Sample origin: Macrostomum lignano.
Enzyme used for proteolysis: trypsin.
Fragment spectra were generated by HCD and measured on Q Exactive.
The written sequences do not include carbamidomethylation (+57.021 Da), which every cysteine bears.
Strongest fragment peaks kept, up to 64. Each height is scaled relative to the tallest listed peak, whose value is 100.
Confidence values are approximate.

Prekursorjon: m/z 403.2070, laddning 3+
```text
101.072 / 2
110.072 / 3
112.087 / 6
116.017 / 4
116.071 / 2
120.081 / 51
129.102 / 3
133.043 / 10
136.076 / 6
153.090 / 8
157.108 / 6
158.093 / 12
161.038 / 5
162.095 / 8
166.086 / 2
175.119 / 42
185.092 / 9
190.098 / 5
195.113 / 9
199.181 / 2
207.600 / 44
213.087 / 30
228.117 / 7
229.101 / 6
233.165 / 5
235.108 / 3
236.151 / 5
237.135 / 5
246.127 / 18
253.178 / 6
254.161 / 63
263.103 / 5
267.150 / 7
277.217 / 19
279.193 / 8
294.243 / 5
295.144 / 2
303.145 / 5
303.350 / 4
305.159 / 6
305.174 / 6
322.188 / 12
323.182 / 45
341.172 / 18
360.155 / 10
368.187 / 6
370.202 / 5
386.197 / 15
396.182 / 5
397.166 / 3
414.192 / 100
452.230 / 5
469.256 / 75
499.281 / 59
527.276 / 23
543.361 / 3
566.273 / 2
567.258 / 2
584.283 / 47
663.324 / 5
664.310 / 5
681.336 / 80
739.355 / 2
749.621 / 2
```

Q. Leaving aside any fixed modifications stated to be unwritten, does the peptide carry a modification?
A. No reportable modification.

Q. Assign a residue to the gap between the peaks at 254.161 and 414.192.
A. The residue matching the gap of 160.031 is cysteine (C) with carbamidomethylation, residue mass 160.031.

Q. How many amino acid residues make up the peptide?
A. 9 residues.

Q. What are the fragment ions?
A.
* 175.119 = y1
* 322.188 = y2
* 469.256 = y3
* 584.283 = y4
* 681.336 = y5
* 341.172 = y5^2+
* 254.161 = b2
* 414.192 = b3
* 207.600 = b3^2+
* 527.276 = b4
* 739.355 = b6
* 157.108 = y1-H2O
* 158.093 = y1-NH3
* 305.159 = y2-NH3
* 452.230 = y3-NH3
* 566.273 = y4-H2O
* 567.258 = y4-NH3
* 663.324 = y5-H2O
* 664.310 = y5-NH3
* 236.151 = b2-H2O
* 237.135 = b2-NH3
* 396.182 = b3-H2O
* 397.166 = b3-NH3
* 386.197 = a3
* 499.281 = a4
* 185.092 = int(PD-CO)
* 213.087 = int(PD)
* 235.108 = int(DF-CO)
* 263.103 = int(DF)
* 267.150 = int(FF-CO)
* 295.144 = int(FF)
* 360.155 = int(PDF)
* 112.087 = imm. R-NH3
* 120.081 = imm. F
* 133.043 = imm. C(cam)

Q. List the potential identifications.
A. RPCIPDFFR - 0.99